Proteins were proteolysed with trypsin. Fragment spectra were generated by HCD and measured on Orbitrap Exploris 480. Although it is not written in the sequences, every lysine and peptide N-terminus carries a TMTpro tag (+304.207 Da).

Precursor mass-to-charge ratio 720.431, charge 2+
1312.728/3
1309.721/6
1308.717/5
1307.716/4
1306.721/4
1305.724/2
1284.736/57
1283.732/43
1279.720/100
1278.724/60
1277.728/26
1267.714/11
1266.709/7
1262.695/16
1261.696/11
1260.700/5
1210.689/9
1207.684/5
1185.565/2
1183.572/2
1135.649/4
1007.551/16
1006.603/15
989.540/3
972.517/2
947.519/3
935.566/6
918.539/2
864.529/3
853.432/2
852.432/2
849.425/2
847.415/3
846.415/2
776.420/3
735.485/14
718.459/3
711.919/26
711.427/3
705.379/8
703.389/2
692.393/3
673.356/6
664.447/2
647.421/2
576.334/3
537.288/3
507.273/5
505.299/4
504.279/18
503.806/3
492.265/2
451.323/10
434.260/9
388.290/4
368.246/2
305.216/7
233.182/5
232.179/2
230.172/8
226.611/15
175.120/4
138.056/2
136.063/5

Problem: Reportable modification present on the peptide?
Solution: Nope.

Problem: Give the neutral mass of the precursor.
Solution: In daltons, 1438.847, from (m/z − 1.00728) × 2.

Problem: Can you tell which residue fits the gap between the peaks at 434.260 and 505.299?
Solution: Taking the difference yields 71.039, in agreement with alanine (A), residue mass 71.037.

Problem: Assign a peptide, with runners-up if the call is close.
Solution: EAAEAGRK
Match probability: 99%

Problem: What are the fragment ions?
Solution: 451.32 is y1 | 664.45 is y3 | 735.49 is y4 | 368.25 is y4²⁺ | 864.53 is y5 | 935.57 is y6 | 1006.60 is y7 | 503.81 is y7²⁺ | 434.26 is b1 | 505.30 is b2 | 576.33 is b3 | 705.38 is b4 | 776.42 is b5 | 989.54 is b7 | 647.42 is y3-NH3 | 718.46 is y4-NH3 | 918.54 is y6-NH3 | 972.52 is b7-NH3 | 711.43 is precursor-H2O²⁺ | 711.92 is precursor-NH3²⁺ | 305.22 is intact tag

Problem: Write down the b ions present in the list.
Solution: b1, b2, b3, b4, b5 and b7.

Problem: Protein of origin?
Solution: Unconventional myosin-XVIIIa (Myo18a, Q9JMH9), residues 680 to 687.

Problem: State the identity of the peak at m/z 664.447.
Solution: m/z 664.447 is y3: the last 3 residues (GRK), charge 1+.